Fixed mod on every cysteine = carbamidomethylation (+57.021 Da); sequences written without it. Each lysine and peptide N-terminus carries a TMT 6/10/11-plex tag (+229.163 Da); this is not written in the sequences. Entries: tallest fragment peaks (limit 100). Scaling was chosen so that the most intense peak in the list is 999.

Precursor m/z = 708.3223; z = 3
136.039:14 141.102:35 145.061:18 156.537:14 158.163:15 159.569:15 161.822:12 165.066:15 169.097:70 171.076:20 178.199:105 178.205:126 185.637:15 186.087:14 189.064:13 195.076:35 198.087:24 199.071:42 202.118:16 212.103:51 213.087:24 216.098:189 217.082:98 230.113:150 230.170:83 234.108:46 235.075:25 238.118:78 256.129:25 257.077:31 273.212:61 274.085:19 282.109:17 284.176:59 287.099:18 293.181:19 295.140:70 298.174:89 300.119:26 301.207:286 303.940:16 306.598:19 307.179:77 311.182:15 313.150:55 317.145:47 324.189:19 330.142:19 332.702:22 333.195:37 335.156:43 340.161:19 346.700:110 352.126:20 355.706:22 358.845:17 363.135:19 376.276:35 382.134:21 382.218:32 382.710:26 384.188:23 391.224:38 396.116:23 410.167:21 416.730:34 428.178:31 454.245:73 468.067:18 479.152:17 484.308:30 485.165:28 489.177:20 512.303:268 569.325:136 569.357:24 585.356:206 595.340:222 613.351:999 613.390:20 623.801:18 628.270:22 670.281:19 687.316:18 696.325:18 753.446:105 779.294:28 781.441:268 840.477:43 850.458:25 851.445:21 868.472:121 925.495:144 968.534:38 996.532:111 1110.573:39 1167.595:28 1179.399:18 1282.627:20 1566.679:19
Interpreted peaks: 234.108 [y2] | 335.156 [y3] | 301.207 [b1] | 512.303 [b3] | 613.351 [b4] | 781.441 [b6] | 868.472 [b7] | 925.495 [b8] | 996.532 [b9] | 1110.573 [b10] | 1167.595 [b11] | 1282.627 [b12] | 216.098 [y2-H2O] | 217.082 [y2-NH3] | 317.145 [y3-H2O] | 595.340 [b4-H2O] | 850.458 [b7-H2O] | 851.445 [b7-NH3] | 273.212 [a1] | 484.308 [a3] | 585.356 [a4] | 753.446 [a6] | 840.477 [a7] | 968.534 [a9] | 141.102 [int. PA-CO] | 145.061 [int. SG] | 169.097 [int. PA] | 186.087 [int. AN] | 202.118 [int. QT-CO] | 212.103 [int. PN] | 230.113 [int. QT] | 235.075 [int. SM(+15.99)] | 238.118 [int. PAS-H2O] | 256.129 [int. PAS] | 287.099 [int. NGD] | 295.140 [int. PNT-H2O] | 313.150 [int. PNT] | 330.142 [int. SGAN] | 363.135 [int. M(+15.99)SQ] | 384.188 [int. NTPA] | 230.170 [tag ion]
Suggested sequence: APNTPASGANGDGSM(+15.99)SQTQS
Match probability: 0.99
Molecular formula: C80[13C]4H136N25[15N]O36S; Theoretical neutral mass: 2121.9436 Da; Intensity explained: 69%; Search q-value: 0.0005; Taxon: Achromobacter lyticus; Neutral mass: 2121.945 Da; Peptide ends: one end was not made by the enzyme; Stretches of unproven order: P2-N3, P5-A6, G13-Q17, Q19-S20

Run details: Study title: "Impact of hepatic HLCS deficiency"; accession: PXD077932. The sample was obtained from Mus musculus. Experimental condition: run type: fraction series; material: liver; genotype: Hlcs floxed; time: 24 h fasted; tmt mix: eGFP-injected control and iCre-injected Hlcs liver knockout; fraction: 4. The proteins had been digested by trypsin. Fragmentation: HCD; instrument: Orbitrap Fusion Lumos.